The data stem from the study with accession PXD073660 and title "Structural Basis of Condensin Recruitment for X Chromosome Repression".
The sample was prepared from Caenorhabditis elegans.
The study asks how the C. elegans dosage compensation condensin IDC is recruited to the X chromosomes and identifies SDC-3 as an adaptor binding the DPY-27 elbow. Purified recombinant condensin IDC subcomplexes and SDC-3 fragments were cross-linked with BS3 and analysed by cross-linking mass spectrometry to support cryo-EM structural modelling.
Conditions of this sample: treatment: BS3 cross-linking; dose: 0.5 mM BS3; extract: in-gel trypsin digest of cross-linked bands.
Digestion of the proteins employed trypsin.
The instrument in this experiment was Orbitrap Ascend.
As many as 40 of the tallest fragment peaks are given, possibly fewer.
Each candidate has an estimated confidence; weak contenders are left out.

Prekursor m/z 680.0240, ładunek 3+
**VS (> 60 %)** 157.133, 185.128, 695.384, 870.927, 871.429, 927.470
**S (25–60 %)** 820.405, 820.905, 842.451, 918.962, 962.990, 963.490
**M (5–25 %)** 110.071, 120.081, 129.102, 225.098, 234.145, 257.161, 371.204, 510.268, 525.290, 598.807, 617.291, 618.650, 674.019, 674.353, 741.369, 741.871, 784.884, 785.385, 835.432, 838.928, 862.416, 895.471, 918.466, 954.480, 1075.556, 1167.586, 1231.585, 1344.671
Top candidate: LALTASHINQM(ox)FPNIHSK (prob. 0.99)
Mods: oxidation on M11
Mass error: +1.8 ppm
Share of listed intensity explained: 94%
Bond coverage: 13 of 17
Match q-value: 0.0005
Source protein: Condensin complex subunit dpy-26 (dpy-26, G5EGE9)
Fragment ions:
m/z 110.071: immonium H
m/z 120.081: immonium F
m/z 129.102: y1-H2O
m/z 157.133: a2
m/z 185.128: b2
m/z 225.098: internal SH
m/z 234.145: y2
m/z 371.204: y3
m/z 525.290: b10++
m/z 598.807: b11++
m/z 618.650: y16+++
m/z 674.019: p-H2O+++
m/z 674.353: p-NH3+++
m/z 695.384: y6
m/z 741.369: y12++
m/z 741.871: y12++ 13C
m/z 784.884: y13++
m/z 785.385: y13++ 13C
m/z 820.405: y14++
m/z 820.905: y14++ 13C
m/z 838.928: y15-CH4SO++
m/z 842.451: y7
m/z 862.416: y15-NH3++
m/z 870.927: y15++
m/z 871.429: y15++ 13C
m/z 895.471: y16-CH4SO++
m/z 918.466: y16-H2O++
m/z 918.962: y16-NH3++
m/z 927.470: y16++
m/z 954.480: y17-NH3++
m/z 962.990: y17++
m/z 963.490: y17++ 13C
m/z 1167.586: y10-CH4SO
m/z 1231.585: y10
m/z 1344.671: y11